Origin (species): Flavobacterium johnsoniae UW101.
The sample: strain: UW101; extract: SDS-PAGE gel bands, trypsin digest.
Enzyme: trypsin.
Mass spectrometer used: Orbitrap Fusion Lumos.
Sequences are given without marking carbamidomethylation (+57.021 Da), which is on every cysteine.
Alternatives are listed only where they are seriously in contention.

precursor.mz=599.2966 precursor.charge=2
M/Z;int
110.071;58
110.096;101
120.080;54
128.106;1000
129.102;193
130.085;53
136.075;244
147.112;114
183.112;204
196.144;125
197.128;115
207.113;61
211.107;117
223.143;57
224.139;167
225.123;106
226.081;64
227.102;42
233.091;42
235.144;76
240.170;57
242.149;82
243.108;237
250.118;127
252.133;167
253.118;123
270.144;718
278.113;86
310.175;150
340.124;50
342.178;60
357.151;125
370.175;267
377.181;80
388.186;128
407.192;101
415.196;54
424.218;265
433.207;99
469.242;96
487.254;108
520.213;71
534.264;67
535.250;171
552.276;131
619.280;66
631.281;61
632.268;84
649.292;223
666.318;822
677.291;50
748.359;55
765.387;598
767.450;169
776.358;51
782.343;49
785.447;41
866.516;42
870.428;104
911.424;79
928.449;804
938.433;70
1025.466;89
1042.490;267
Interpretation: (+42.01)-LNYVNQNYK
Est. probability: 0.70
Observed mass: 1196.579 Da
Peaks accounted for: 128.106 = a1 | 666.318 = y5 | 928.449 = y7 | 270.144 = b2 | 765.387 = y6 | 1042.490 = y8 | 424.218 = y3 | 136.075 = immonium Y | 243.108 = internal-NQ | 649.292 = y5-NH3 | 129.102 = y1-H2O | 535.250 = y4-NH3 | 252.133 = b2-H2O | 310.175 = y2 | 552.276 = y4 | 250.118 = internal-NY-CO | 357.151 = internal-NQN | 253.118 = b2-NH3 | 147.112 = y1 | 407.192 = y3-NH3 | 433.207 = b3 | 1025.466 = y8-NH3 | 278.113 = internal-NY | 242.149 = a2 | 377.181 = internal-NYV | 911.424 = y7-NH3 | 520.213 = internal-NQNY | 534.264 = y4-H2O | 342.178 = internal-VNQ | 748.359 = y6-NH3 | 415.196 = b3-H2O | 130.085 = y1-NH3